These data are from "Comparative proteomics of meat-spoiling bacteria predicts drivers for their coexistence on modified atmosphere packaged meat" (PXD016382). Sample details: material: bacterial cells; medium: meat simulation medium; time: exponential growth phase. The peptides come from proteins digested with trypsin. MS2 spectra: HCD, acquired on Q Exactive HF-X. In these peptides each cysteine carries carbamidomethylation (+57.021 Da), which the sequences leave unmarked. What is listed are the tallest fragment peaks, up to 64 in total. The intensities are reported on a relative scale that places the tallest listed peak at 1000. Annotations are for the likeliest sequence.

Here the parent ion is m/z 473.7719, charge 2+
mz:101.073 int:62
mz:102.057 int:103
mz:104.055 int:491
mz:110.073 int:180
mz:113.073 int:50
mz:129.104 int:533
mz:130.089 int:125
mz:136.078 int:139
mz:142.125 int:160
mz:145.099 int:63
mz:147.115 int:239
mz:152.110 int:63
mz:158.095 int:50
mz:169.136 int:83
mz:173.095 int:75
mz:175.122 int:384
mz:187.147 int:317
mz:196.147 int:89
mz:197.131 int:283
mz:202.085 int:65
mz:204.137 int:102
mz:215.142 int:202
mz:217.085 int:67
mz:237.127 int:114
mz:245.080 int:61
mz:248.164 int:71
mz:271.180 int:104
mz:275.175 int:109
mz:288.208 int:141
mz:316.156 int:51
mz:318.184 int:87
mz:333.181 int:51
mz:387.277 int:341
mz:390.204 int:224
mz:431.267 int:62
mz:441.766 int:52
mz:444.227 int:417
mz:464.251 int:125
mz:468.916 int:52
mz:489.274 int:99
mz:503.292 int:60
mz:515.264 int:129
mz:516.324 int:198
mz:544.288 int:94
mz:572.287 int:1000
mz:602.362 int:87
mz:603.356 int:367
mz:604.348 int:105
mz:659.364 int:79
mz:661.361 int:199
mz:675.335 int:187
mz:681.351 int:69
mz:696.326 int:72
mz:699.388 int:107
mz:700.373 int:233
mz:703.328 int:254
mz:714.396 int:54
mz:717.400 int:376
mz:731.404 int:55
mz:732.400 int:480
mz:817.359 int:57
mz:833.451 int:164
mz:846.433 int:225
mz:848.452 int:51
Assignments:
129.104  y1-H2O
732.400  y8
187.147  a2
197.131  b2-H2O
147.115  y1
390.204  y4
215.142  b2
661.361  y7
833.451  y9
130.089  y1-NH3
275.175  y3
204.137  y2
503.292  y5
714.396  y8-H2O
Peptide: LTAGTIDAGK
Confidence: 0.99
Observed mass: 945.529 Da